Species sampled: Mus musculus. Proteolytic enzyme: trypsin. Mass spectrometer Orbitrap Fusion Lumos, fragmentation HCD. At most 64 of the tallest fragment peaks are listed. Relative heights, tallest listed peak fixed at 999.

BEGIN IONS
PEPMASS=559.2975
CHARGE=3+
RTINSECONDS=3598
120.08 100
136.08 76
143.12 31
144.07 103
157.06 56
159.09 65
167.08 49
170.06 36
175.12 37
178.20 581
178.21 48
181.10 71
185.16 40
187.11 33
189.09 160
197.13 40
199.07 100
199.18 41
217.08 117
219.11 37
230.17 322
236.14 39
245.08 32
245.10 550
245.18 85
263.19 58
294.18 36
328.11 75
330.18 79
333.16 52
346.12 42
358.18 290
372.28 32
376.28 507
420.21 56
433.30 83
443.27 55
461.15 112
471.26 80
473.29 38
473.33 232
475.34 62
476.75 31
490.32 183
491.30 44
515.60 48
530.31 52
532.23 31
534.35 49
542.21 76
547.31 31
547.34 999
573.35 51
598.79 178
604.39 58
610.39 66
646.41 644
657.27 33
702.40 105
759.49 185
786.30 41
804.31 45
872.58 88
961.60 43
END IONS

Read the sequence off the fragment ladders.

Precursor (3+) at m/z 559.2975: neutral mass 1674.871 Da.

y-ion series, C-terminus onward, starting at 19.018 (water plus a proton):
y1 376.28: +357.26 = K(+229.16)
y2 490.32: +114.04 = N
y3 547.34: +57.02 = G
y4 646.41: +99.07 = V
y5 759.49: +113.08 = L/I
y6 872.58: +113.09 = L/I
What remains between the final y ion and the whole peptide (MH+)? 803.30 = a gap (residues unknown)

Beginning at a proton (1.007), read the b ions from the N-terminus:
b2 217.08: +216.07 = possibly D + T, or E + S (order not shown)
b3 346.12: +129.04 = E
b4 461.15: +115.03 = D
b6 657.27: +196.12 = possibly P + V (order not shown)
b7 804.31: +147.04 = M(+15.99)

Combined: (216.07 Da)ED(196.12 Da)M(+15.99)LLVGNK(+229.16). These steps give only the mass of each gap. Each L may be isoleucine.

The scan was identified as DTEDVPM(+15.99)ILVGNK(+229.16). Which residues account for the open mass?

The gap of 216.07 is DT, calculated 216.075.
The gap of 196.12 is VP, calculated 196.121.
Calculated mass 1674.870 Da; observed 1674.871 Da.

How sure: 98%
Assigned peaks: 376.28 [y1]; 490.32 [y2]; 547.34 [y3]; 646.41 [y4]; 759.49 [y5]; 872.58 [y6]; 217.08 [b2]; 346.12 [b3]; 461.15 [b4]; 657.27 [b6]; 804.31 [b7]; 473.29 [y2-NH3]; 530.31 [y3-NH3]; 199.07 [b2-H2O]; 328.11 [b3-H2O]; 542.21 [b5-H2O]; 786.30 [b7-H2O]; 189.09 [a2]; 197.13 [int(VP)]; 245.08 [int(ED)]; 245.10 [int(PM(+15.99))]; 358.18 [int(PM(+15.99)I)]; 471.26 [int(PM(+15.99)IL)]; 230.17 [cleaved tag]